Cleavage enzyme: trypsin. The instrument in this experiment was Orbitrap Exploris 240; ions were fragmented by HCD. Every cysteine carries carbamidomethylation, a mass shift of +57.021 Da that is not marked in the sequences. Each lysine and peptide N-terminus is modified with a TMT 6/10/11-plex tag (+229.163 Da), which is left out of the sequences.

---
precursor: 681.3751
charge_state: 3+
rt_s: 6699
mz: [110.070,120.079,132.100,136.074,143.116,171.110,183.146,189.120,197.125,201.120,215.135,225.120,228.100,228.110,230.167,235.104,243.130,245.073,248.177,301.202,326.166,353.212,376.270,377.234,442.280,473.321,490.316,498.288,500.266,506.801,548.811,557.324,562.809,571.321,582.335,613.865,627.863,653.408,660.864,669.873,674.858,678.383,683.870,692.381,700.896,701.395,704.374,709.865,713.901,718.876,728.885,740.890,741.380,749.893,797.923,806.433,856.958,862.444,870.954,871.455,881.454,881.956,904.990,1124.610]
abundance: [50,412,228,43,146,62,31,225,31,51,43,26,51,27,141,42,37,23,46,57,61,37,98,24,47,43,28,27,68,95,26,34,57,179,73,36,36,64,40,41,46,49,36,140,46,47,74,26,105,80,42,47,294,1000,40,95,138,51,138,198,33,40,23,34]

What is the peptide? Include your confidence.
1. RRVLEEELEDLELGL [almost certain, 99%]

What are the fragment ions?
132.100 y1 | 189.120 y2 | 442.280 b5 2+ | 506.801 b6 2+ | 571.321 b7 2+ | 627.863 b8 2+ | 692.381 b9 2+ | 749.893 b10 2+ | 806.433 b11 2+ | 870.954 b12 2+ | 171.110 y2-H2O | 498.288 b6-NH3 2+ | 1124.610 b7-NH3 | 562.809 b7-NH3 2+ | 683.870 b9-NH3 2+ | 740.890 b10-H2O 2+ | 741.380 b10-NH3 2+ | 797.923 b11-NH3 2+ | 862.444 b12-NH3 2+ | 215.135 int. LE-CO | 225.120 int. LE-H2O | 243.130 int. LE | 245.073 int. ED | 230.167 whole tag | 871.455 b12 2+ M+1

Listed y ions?
y1 and y2.

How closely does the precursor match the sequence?
A theoretical m/z of 681.3826 puts the error at -10.9 ppm.

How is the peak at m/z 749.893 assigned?
At m/z 749.893 the ion is b10 2+, which denotes the first 10 residues (RRVLEEELED), charge 2+.

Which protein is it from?
Partner of Y14 and mago (Pym1, Q8CHP5), residues 189 to 203.